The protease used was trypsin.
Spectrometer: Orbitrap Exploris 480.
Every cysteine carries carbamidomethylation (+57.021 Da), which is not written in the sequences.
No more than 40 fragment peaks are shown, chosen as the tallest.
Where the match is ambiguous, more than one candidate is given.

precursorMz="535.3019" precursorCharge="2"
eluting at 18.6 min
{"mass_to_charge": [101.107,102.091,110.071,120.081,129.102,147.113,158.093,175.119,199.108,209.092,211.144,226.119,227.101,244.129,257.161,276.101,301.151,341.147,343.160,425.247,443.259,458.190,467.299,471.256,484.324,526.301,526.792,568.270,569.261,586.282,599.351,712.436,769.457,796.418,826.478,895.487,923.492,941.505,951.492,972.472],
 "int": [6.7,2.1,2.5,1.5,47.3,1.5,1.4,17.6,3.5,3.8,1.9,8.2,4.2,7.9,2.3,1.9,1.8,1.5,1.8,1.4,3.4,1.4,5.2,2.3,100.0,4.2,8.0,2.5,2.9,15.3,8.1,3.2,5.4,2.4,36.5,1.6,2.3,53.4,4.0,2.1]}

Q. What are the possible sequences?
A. KDGGIDPLVR (99%)

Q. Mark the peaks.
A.
175.119 → y(1)
484.324 → y(4)
599.351 → y(5)
712.436 → y(6)
769.457 → y(7)
826.478 → y(8)
941.505 → y(9)
244.129 → b(2)
301.151 → b(3)
471.256 → b(5)
586.282 → b(6)
796.418 → b(8)
895.487 → b(9)
158.093 → y(1)-NH3
257.161 → y(2)-NH3
467.299 → y(4)-NH3
923.492 → y(9)-H2O
226.119 → b(2)-H2O
227.101 → b(2)-NH3
341.147 → b(4)-NH3
568.270 → b(6)-H2O
569.261 → b(6)-NH3
101.107 → a(1)
443.259 → a(5)
526.301 → p-H2O(2+)
526.792 → p-NH3(2+)
211.144 → internal-PL
343.160 → internal-DGGI

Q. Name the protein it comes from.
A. Lactoperoxidase (LPO, P22079), residues 505 to 514.

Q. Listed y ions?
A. y1, y4, y5, y6, y7, y8 and y9.

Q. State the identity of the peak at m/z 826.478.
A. For m/z 826.478, the assignment is y(8): the last 8 residues (GGIDPLVR), charge 1+.

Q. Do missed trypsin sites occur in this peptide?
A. The enzyme failed to cut after K1, giving a count of 1.